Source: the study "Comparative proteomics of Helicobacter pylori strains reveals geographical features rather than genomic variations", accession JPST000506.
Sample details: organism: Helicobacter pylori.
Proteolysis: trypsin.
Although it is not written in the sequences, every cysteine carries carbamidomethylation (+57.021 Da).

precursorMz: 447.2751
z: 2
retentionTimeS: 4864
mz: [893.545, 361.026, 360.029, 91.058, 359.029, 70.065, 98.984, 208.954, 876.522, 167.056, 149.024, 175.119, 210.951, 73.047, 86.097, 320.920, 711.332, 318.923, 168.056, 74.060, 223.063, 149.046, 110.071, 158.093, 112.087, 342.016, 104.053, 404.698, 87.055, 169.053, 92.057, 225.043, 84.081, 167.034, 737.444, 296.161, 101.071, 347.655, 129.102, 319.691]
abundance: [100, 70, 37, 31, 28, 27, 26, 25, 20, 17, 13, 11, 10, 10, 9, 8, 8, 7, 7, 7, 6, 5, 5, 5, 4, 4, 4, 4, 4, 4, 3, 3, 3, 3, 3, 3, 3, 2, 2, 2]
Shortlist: {"RVHINVR": "90%"}
Elemental formula: C38H68N16O9
Error: +0.1 ppm
Cleavages seen: 3 of 6
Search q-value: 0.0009
Source protein: Motility protein B (motB, P56427)
Position in protein: 155-161
Organism: Helicobacter pylori
Order not shown by the fragments: H3-V6
Peak labels: immonium L/I at 86.10; immonium N at 87.06; immonium H at 110.07; immonium R-17 at 112.09; y1-17 at 158.09; y1 at 175.12; y5^2 at 319.69; y6 at 737.44; prec at 893.55